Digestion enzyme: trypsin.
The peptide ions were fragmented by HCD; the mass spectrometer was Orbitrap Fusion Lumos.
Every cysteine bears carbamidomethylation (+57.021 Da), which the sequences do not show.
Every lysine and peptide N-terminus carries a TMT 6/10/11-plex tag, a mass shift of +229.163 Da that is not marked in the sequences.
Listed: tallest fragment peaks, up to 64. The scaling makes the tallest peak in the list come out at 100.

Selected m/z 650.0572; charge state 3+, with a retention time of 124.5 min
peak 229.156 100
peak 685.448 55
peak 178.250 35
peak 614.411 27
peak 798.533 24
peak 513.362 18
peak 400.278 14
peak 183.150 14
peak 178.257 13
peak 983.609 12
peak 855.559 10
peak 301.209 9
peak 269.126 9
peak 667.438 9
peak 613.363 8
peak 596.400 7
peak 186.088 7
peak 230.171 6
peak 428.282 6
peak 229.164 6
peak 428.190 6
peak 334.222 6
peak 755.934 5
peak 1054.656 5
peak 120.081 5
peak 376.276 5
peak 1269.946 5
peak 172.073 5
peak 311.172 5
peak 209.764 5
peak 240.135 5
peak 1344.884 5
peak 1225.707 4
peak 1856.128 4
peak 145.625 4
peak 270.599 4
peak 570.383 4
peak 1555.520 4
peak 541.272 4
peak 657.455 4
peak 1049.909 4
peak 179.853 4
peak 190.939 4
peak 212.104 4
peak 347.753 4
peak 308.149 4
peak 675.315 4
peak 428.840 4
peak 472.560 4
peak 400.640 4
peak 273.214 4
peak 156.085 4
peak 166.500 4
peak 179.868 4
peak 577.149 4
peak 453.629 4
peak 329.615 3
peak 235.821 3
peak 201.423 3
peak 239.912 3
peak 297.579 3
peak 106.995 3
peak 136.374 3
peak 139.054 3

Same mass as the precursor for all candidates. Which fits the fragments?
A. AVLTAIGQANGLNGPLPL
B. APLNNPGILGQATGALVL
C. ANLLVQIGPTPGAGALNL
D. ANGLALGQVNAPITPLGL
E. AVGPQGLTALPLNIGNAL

A

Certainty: near certain
Marked peaks:
internal NG 172.073
internal GQ 186.088
y2+ 229.156
intact tag 230.171
internal NGP 269.126
a1+ 273.214
b1+ 301.209
b2+ 400.278
b3+ 513.362
b4-H2O+ 596.400
b4+ 614.411
a5+ 657.455
b5-H2O+ 667.438
b5+ 685.448
b6+ 798.533
b7+ 855.559
b8+ 983.609
b9+ 1054.656
b11+ 1225.707